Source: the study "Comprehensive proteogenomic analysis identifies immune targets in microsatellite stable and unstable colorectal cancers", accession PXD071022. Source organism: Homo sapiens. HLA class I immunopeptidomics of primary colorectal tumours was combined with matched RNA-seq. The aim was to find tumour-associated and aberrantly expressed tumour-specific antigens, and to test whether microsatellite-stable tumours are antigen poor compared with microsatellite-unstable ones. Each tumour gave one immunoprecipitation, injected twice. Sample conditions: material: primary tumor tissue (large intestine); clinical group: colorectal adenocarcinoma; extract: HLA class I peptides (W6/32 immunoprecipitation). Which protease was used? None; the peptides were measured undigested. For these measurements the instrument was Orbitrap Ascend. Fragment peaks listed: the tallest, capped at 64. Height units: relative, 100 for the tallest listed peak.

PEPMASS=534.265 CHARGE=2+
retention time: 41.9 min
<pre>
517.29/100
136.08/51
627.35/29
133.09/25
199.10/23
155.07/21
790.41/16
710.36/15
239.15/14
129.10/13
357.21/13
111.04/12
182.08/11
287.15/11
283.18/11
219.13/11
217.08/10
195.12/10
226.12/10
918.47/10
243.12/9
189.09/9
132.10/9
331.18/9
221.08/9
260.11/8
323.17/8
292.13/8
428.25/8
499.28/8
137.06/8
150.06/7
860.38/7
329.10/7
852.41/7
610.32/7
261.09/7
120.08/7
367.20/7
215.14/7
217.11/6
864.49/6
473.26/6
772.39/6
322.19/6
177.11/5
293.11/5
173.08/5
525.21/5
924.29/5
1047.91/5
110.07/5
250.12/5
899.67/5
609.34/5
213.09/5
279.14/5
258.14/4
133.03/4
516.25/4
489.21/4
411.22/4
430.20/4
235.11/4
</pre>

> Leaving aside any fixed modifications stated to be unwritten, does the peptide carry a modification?
No modification to report.

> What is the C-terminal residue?
M, methionine.

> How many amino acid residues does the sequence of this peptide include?
It has 9 residues.

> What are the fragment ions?
y1	150.06
b2	258.14
b4	428.25
b5	499.28
b6	627.35
b7	790.41
b8	918.47
y2-H2O	260.11
y2-NH3	261.09
b4-NH3	411.22
b6-H2O	609.34
b6-NH3	610.32
b7-H2O	772.39
immonium Y	136.08

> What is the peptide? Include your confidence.
1. KEAVAQYQM (near certain)

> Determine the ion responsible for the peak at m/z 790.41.
The ion b7 gives the peak at m/z 790.41; it corresponds to the first 7 residues (KEAVAQY), charge 1+.

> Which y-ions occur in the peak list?
y1.

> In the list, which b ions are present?
b2, b4, b5, b6, b7 and b8.